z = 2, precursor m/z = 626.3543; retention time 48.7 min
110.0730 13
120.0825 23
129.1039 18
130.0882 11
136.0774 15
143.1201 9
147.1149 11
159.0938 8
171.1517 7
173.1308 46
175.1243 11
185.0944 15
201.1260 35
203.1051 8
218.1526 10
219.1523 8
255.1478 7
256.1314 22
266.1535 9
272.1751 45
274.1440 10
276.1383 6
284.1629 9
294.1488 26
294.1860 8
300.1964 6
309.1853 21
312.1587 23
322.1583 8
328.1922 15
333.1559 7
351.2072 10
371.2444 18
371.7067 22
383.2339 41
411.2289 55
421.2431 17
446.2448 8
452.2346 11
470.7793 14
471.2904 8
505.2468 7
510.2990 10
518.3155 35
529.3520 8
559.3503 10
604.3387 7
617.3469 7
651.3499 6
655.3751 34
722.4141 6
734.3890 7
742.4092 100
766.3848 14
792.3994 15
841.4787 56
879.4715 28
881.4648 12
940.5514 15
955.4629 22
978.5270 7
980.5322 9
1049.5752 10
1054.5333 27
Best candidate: [Gln->pyro-Glu]-QTVVVSHFVPR
Confidence in the match: 0.99
Lower-ranked matches: none found
Precursor error: +13.5 ppm; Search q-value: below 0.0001
Ions assigned: 110.0730 -> imm. H | 120.0825 -> imm. F | 173.1308 -> int TV-CO | 185.0944 -> a2 | 201.1260 -> int TV | 255.1478 -> y2-NH3 | 272.1751 -> y2 | 284.1629 -> a3 | 294.1488 -> b3-H2O | 300.1964 -> int TVV | 312.1587 -> b3 | 328.1922 -> y5++ | 371.2444 -> y3 | 371.7067 -> y6++ | 383.2339 -> a4 | 411.2289 -> b4 | 421.2431 -> y7++ | 470.7793 -> y8++ | 510.2990 -> b5 | 518.3155 -> y4 | 617.3469 -> precursor-H2O++ | 655.3751 -> y5 | 734.3890 -> b7 | 742.4092 -> y6 | 841.4787 -> y7 | 881.4648 -> b8 | 940.5514 -> y8 | 980.5322 -> b9

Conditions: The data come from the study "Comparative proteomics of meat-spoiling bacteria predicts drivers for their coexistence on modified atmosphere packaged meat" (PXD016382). The protease used was trypsin. Fragmentation: HCD; instrument: Q Exactive HF-X.